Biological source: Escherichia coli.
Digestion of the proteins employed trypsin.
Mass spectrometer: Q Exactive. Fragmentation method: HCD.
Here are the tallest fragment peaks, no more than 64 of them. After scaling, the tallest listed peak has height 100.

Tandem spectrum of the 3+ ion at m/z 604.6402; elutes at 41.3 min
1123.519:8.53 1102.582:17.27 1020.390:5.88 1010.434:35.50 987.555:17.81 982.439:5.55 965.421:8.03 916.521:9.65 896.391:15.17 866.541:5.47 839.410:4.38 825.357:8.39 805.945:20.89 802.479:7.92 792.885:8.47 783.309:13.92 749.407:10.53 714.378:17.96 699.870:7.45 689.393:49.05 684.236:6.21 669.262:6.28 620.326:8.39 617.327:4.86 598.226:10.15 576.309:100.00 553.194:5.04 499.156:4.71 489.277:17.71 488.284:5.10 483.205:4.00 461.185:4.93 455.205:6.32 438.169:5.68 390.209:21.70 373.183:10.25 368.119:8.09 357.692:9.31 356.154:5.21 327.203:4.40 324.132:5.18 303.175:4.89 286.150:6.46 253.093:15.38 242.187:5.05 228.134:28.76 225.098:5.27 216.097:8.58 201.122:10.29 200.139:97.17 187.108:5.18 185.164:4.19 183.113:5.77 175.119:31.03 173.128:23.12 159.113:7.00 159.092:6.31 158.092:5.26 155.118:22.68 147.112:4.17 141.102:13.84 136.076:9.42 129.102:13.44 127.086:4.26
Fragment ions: 175.119: y(1) +R, 303.175: y(2) +Q, 390.209: y(3) +S, 489.277: y(4) +V, 576.309: y(5) +S, 689.393: y(6) +I, 802.479: y(7) +I, 916.521: y(8) +N, 987.555: y(9) +A, 1102.582: y(10) +D, 620.326: y(11)^2+ +H, 792.885: y(14)^2+ +VMD, 228.134: b(2) +(cam)-AV, 327.203: b(3) +V, 825.357: b(7), 896.391: b(8) +A, 1010.434: b(9) +N, 1123.519: b(10) +I, 158.092: y(1)-17, 286.150: y(2)-17, 373.183: y(3)-17, 200.139: a(2), 982.439: a(9), 159.113: int. SV-28, 173.128: int. IS-28, 183.113: int. IS-18, 187.108: int. SV, 201.122: int. IS, 216.097: int. SQ, 225.098: int. DH-28, 253.093: int. DH, 324.132: int. HDA, 368.119: int. DHD, 438.169: int. HDAN, 483.205: int. VMDH, 499.156: int. MDHD
Assignment: (cam)-AVVMDHDANIISVSQR [fair, 70%]
Measured neutral mass: 1810.899 Da